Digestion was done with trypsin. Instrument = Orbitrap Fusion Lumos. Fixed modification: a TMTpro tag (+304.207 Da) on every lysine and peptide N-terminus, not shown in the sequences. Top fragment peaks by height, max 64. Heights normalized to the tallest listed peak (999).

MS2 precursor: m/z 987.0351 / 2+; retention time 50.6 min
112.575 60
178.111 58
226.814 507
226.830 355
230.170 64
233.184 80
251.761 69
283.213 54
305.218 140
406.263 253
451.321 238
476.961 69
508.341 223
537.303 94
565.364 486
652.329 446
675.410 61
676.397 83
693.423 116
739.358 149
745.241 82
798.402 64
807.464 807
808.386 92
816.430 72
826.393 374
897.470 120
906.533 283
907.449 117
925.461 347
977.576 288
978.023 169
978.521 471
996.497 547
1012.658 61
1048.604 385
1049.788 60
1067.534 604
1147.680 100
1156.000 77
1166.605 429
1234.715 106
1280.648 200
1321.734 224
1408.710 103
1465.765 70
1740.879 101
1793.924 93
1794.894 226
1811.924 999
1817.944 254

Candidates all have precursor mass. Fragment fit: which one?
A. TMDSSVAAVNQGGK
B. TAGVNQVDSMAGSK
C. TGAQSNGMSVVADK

Select A (TMDSSVAAVNQGGK).

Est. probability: 99%
Ions assigned: 451.321 -> y1 | 508.341 -> y2 | 565.364 -> y3 | 693.423 -> y4 | 807.464 -> y5 | 906.533 -> y6 | 977.576 -> y7 | 1048.604 -> y8 | 1147.680 -> y9 | 1234.715 -> y10 | 1321.734 -> y11 | 406.263 -> b1 | 537.303 -> b2 | 652.329 -> b3 | 739.358 -> b4 | 826.393 -> b5 | 925.461 -> b6 | 996.497 -> b7 | 1067.534 -> b8 | 1166.605 -> b9 | 1280.648 -> b10 | 1408.710 -> b11 | 675.410 -> y4-H2O | 676.397 -> y4-NH3 | 808.386 -> b5-H2O | 907.449 -> b6-H2O | 798.402 -> a5 | 897.470 -> a6 | 978.023 -> parent-H2O^2 | 978.521 -> parent-NH3^2